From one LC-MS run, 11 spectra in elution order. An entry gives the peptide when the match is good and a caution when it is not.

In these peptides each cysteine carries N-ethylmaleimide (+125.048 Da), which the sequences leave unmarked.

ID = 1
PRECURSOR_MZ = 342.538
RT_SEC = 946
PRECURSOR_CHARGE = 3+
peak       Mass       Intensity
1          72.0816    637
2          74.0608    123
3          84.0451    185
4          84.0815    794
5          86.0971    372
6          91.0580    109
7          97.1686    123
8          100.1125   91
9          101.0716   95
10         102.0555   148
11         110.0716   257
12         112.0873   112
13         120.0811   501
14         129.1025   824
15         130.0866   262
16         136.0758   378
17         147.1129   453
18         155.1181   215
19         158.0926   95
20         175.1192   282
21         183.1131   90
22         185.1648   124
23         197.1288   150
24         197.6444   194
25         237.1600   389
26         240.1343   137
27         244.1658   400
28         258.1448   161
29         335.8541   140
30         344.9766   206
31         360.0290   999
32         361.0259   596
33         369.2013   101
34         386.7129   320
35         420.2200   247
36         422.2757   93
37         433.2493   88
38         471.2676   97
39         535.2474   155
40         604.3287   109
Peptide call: [+26.0157]-VKPAAEKEK (confidence 25%)
What each peak is: imm V at 72.0816, y1^2+ at 74.0608, imm E-18 at 84.0451, imm K-17 at 84.0815, imm E at 102.0555, y1-18 at 129.1025, y1-17 at 130.0866, y1 at 147.1129, b2-17 at 237.1600, internal PAA at 240.1343, y2-18 at 258.1448, y7^2+ at 386.7129, b4 at 422.2757, y5 at 604.3287

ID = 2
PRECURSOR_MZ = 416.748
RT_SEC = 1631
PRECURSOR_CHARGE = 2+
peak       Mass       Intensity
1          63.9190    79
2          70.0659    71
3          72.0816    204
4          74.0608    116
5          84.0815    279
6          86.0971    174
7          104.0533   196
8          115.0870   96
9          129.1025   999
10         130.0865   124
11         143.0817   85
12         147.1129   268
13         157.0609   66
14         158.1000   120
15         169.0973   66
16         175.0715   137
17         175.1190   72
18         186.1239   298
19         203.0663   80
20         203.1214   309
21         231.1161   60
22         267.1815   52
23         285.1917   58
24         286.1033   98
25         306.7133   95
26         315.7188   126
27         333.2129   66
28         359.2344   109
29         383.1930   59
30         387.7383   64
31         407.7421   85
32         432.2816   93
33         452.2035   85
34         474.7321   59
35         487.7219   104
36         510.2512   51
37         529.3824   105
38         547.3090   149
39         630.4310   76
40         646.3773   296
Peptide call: GKVDVSVK with an M+1 precursor (confidence 90%)
What each peak is: imm V at 72.0816, imm K-17 at 84.0815, y1-18 at 129.1025, y1-17 at 130.0865, y1 at 147.1129, b2-17 at 169.0973, b2 at 186.1239, b3-18 at 267.1815, b3 at 285.1917, y3 at 333.2129, b4-17 at 383.1930, y7^2+ at 387.7383, y4 at 432.2816, y5 at 547.3090, y6 at 646.3773

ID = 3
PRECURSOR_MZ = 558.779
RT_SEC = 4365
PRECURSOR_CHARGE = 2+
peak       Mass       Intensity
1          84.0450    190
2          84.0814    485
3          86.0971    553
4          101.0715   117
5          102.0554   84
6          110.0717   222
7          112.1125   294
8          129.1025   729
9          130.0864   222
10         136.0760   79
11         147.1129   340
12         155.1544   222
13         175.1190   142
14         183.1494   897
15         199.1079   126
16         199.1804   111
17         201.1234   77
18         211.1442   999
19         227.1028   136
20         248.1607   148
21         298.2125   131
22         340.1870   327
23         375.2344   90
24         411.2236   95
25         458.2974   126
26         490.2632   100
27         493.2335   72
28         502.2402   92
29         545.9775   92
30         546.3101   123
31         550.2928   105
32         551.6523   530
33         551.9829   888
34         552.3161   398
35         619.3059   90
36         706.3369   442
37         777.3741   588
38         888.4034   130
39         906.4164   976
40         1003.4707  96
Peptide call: unknown

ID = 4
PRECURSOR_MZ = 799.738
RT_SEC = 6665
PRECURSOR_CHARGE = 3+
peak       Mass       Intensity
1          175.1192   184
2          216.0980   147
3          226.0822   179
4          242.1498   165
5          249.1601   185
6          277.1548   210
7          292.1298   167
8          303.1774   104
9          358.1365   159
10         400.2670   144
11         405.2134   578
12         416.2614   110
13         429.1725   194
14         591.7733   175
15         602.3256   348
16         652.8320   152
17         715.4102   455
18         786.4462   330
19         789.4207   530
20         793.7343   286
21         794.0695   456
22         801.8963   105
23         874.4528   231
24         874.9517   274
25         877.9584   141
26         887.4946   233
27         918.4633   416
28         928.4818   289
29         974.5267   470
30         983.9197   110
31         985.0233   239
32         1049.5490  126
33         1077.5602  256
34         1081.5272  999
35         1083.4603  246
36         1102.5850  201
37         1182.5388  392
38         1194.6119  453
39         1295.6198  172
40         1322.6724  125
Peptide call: [+42.0106]-NSGGAITHSSEVLQSTAISDRPK (confidence 80%)
What each peak is: a2 at 216.0980, b2-18 at 226.0822, internal LQ at 242.1498, b4 at 358.1365, y3 at 400.2670, b5 at 429.1725, b12^2+ at 591.7733, y5 at 602.3256, y6 at 715.4102, y7 at 786.4462, precursor-18^3+ at 793.7343, precursor-17^3+ at 794.0695, y16^2+ at 877.9584, y8 at 887.4946, y17^2+ at 928.4818, y9 at 974.5267, y18^2+ at 985.0233, y21^2+ at 1077.5602, b11 at 1083.4603, y10 at 1102.5850, b12 at 1182.5388, b13 at 1295.6198

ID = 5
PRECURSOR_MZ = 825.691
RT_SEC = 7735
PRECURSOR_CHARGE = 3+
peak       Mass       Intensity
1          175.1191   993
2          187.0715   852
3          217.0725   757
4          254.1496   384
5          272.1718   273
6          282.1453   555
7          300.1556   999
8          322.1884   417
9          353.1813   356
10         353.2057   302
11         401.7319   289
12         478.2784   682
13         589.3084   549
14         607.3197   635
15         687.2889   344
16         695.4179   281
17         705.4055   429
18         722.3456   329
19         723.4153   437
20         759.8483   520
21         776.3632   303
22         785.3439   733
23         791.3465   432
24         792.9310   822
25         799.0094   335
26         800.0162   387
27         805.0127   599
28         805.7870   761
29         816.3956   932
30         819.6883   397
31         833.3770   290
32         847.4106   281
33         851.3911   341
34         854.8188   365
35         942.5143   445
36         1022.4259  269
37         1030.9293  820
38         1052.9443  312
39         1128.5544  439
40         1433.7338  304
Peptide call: EGLAPVRPPPPETDDEDEGVFR and an iron(III) ion in place of three protons (+52.911 Da), position not fixed by the fragments (confidence 40%)
What each peak is: y1 at 175.1191, b2 at 187.0715, b3-18 at 282.1453, b3 at 300.1556, y2 at 322.1884, b4-18 at 353.1813, b7-18^2+ at 353.2057, b8-18^2+ at 401.7319, y4 at 478.2784, y5-18 at 589.3084, y5 at 607.3197, a7 at 695.4179, b7-18 at 705.4055, y6 at 722.3456, b7 at 723.4153, precursor-18^3+ at 819.6883, y7-18 at 833.3770, y7 at 851.3911, y18^2+ at 1052.9443

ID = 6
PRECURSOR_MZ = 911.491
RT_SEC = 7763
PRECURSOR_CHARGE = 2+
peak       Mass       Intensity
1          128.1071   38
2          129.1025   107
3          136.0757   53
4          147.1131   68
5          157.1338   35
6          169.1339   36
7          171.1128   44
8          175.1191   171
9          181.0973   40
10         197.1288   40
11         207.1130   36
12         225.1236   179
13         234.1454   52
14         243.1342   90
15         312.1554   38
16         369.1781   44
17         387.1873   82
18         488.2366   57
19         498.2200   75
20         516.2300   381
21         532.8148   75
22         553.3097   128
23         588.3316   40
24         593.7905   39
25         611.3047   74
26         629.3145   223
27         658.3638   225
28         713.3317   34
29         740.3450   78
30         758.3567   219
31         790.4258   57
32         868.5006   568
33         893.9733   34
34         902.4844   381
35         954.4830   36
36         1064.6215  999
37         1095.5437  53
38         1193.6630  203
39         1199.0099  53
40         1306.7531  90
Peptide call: [+42.0106]-LSSGELEPVPLPNSGKR (confidence 80%)
What each peak is: a1 at 128.1071, internal PV-28 at 169.1339, y1 at 175.1191, internal PV at 197.1288, b2-18 at 225.1236, b2 at 243.1342, b3-18 at 312.1554, b4-18 at 369.1781, b4 at 387.1873, a5 at 488.2366, b5-18 at 498.2200, b5 at 516.2300, y10^2+ at 532.8148, y11-18^2+ at 588.3316, b6-18 at 611.3047, b6 at 629.3145, y6 at 658.3638, b7-18 at 740.3450, b7 at 758.3567, y15^2+ at 790.4258, y8 at 868.5006, precursor-18^2+ at 902.4844, b9 at 954.4830, y10 at 1064.6215, y11 at 1193.6630, y12 at 1306.7531

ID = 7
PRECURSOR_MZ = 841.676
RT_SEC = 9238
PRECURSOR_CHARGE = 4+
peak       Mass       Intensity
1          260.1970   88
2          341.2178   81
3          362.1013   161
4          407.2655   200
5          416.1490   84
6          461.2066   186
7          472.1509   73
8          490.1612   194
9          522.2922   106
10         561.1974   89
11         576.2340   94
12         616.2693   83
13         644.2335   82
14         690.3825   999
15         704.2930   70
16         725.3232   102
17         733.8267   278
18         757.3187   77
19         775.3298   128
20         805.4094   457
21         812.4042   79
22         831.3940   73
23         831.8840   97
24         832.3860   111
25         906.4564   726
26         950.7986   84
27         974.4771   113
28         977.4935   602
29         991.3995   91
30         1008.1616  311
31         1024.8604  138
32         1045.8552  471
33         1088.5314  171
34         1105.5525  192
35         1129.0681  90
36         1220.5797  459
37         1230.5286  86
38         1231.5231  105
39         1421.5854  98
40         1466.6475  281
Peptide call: none found

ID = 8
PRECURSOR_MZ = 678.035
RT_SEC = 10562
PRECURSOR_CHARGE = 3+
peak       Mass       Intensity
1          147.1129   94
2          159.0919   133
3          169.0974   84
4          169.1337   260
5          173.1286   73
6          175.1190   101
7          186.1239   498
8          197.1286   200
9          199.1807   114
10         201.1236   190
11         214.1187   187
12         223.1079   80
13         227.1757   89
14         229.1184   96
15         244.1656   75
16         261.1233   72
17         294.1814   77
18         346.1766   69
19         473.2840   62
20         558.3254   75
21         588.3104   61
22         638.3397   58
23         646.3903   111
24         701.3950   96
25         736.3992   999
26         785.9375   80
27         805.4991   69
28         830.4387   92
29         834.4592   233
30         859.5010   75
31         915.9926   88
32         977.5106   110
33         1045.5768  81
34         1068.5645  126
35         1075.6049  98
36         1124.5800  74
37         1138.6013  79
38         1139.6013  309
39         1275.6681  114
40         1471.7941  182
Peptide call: LSYPVPVTEWNVTELRK with an M+1 precursor (confidence 99%)
What each peak is: y1 at 147.1129, imm W at 159.0919, internal PV-28 at 169.1337, a2 at 173.1286, internal NV-28 at 186.1239, internal PV at 197.1286, b2 at 201.1236, internal NV at 214.1187, internal YP at 261.1233, internal PVP at 294.1814, b3-18 at 346.1766, y10^2+ at 638.3397, y5 at 646.3903, y12^2+ at 736.3992, y13^2+ at 785.9375, y14^2+ at 834.4592, y7 at 859.5010, y15^2+ at 915.9926, y8 at 1045.5768, y10 at 1275.6681, y12 at 1471.7941

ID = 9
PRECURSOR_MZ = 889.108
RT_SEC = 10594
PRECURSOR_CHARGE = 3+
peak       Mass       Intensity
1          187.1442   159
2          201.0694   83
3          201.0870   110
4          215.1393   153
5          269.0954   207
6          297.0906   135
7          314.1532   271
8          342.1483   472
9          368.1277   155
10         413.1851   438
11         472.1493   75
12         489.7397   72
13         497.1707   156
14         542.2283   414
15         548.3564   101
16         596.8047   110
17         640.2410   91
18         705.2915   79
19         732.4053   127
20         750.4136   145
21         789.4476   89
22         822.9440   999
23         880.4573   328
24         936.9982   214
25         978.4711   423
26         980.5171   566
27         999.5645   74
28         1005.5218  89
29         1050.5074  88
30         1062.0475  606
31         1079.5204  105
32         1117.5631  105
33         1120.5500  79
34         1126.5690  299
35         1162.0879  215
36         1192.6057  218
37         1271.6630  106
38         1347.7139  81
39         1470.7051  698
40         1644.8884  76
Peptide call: CLAEYSIDPSIVKDTDISKGQEK with an M+1 precursor (confidence 99%)
What each peak is: a1 at 201.0694, internal AE at 201.0870, a2 at 314.1532, b2 at 342.1483, b3 at 413.1851, b4 at 542.2283, b5 at 705.2915, y7 at 789.4476, y15^2+ at 822.9440, y16^2+ at 880.4573, y17^2+ at 936.9982, y18^2+ at 980.5171, y9 at 1005.5218, y19^2+ at 1062.0475, y20-18^2+ at 1117.5631, y10 at 1120.5500, y20^2+ at 1126.5690, y21^2+ at 1162.0879, y12 at 1347.7139, y15 at 1644.8884

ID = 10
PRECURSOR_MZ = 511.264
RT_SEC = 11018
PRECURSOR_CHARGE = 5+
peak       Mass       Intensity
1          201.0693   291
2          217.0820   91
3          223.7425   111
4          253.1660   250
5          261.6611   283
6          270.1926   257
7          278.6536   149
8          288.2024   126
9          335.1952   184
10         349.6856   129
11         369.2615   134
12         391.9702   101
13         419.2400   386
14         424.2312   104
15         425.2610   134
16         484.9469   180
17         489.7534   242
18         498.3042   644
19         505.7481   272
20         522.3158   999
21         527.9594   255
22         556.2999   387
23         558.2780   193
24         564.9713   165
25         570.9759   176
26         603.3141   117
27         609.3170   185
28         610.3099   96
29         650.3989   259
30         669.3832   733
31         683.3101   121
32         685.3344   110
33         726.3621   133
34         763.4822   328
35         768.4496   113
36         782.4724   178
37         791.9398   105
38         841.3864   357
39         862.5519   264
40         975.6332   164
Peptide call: LRVECDEETLRHYLFPHLR with an M+1 precursor (confidence 99%)
What each peak is: b2-17 at 253.1660, y4^2+ at 261.6611, b2 at 270.1926, y2 at 288.2024, y5^2+ at 335.1952, b3 at 369.2615, y3 at 425.2610, y11^3+ at 484.9469, b4 at 498.3042, y4 at 522.3158, y12^3+ at 527.9594, y13^3+ at 570.9759, y14^3+ at 609.3170, y5 at 669.3832, y15^3+ at 685.3344, b5 at 726.3621, y6 at 782.4724, b6 at 841.3864

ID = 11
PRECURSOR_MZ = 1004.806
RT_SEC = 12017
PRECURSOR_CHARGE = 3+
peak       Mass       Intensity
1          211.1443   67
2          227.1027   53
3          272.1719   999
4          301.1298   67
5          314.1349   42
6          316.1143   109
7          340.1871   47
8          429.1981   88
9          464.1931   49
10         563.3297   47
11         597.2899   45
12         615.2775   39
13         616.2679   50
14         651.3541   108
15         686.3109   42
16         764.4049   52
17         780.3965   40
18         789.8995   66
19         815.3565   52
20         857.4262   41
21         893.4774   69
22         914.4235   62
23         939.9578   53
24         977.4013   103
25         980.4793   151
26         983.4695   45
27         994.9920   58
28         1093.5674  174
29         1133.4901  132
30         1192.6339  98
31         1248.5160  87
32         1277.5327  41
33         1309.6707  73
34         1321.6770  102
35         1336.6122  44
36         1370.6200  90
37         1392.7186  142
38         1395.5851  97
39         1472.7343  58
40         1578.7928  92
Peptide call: LPESSTIEEFKQNLFDGVDM[+15.9949]VNDDPR with an M+1 precursor (confidence 90%)
What each peak is: b2 at 211.1443, internal PE at 227.1027, y2 at 272.1719, internal PES at 314.1349, b3 at 340.1871, b6-18 at 597.2899, y5 at 616.2679, b8 at 857.4262, b16^2+ at 939.9578, y8 at 977.4013, y10 at 1133.4901, y11 at 1248.5160, y23^2+ at 1336.6122, b24^2+ at 1370.6200, y12 at 1395.5851

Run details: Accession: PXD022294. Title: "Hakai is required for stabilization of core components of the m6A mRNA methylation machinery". The sample derives from Drosophila melanogaster. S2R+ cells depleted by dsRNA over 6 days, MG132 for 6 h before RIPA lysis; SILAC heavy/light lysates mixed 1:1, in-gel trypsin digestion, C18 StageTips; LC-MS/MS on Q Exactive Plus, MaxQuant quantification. Enzyme used for proteolysis: trypsin. The peptide ions were fragmented by HCD; the mass spectrometer was Q Exactive Plus.